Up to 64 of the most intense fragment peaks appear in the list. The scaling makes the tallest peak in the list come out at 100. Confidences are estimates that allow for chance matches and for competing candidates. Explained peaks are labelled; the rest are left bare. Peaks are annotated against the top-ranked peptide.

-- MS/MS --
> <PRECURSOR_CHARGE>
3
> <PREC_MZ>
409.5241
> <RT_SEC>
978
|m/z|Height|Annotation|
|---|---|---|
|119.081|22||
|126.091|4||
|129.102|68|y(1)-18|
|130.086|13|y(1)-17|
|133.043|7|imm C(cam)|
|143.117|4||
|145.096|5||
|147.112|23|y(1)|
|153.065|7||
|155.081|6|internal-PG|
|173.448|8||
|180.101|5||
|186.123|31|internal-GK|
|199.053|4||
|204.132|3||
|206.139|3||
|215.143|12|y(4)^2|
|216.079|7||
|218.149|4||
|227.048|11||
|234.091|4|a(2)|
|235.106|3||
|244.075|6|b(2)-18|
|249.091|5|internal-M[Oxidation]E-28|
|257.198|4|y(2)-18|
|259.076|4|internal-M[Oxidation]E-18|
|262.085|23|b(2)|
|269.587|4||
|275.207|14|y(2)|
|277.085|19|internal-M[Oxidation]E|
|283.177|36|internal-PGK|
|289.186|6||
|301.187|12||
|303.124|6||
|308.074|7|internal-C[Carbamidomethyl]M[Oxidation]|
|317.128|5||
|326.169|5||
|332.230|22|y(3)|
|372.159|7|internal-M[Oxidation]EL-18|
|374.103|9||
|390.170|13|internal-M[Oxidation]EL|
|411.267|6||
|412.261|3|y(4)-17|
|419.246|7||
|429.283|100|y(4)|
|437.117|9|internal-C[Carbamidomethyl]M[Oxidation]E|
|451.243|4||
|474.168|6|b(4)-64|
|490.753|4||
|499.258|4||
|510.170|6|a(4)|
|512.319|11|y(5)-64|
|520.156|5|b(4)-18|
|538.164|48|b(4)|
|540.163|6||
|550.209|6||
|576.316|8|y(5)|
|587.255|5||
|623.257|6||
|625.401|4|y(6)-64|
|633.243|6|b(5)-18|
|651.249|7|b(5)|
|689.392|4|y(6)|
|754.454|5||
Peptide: TC[Carbamidomethyl]M[Oxidation]ELM[Oxidation]PGKK
Match confidence: 0.99
Elemental formula: C49H87N13O17S3
Calculated mass: 1225.5505 Da
Error: -0.0 ppm
Cleavages seen: 7 of 9
Species: Fusobacterium nucleatum
Residues whose order the peaks leave open: T1-C2, M3-E4

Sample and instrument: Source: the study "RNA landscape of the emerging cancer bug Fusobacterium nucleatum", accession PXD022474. The biological material was derived from Fusobacterium nucleatum subsp. nucleatum ATCC 23726. Recorded for this sample: strain: ATCC 23726. Proteolytic enzyme: trypsin. Mass spectrometer Orbitrap Fusion, fragmentation HCD.